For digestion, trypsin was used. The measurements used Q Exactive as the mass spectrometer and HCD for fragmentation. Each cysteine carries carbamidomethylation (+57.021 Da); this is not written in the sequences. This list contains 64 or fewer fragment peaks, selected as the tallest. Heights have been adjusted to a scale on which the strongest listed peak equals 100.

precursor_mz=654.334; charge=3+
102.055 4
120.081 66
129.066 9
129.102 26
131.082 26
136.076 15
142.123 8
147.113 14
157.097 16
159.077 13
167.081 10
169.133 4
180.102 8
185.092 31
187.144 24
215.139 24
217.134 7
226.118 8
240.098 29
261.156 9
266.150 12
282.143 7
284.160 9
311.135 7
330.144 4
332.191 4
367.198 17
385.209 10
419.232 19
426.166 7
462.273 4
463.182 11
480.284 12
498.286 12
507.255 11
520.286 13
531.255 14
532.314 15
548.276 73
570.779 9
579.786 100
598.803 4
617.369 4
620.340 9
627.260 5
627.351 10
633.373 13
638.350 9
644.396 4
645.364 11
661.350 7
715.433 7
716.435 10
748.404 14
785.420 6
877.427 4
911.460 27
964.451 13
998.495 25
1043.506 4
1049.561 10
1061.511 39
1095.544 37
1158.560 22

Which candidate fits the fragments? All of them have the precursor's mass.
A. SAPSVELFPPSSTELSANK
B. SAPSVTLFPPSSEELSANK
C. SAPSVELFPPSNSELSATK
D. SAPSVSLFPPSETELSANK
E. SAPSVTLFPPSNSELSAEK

B
Matched b and y fragment ions: 8 for A, 13 for B, 2 for C, 8 for D and 8 for E.

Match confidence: high, 99%
Peak identities:
  102.055 imm. E
  120.081 imm. F
  129.102 y1-H2O
  131.082 y2²⁺
  147.113 y1
  159.077 b2
  261.156 y2
  266.150 PSV-H2O internal
  282.143 PPS internal
  284.160 PSV internal
  332.191 y3
  385.209 PSVT internal
  531.255 y10²⁺
  532.314 y5
  570.779 y11-H2O²⁺
  579.786 y11²⁺
  627.260 PPSSEE internal
  638.350 b7-H2O
  645.364 PSVTLF internal
  661.350 y6
  785.420 b8-H2O
  877.427 y8
  964.451 y9
  1043.506 y10-H2O
  1061.511 y10
  1158.560 y11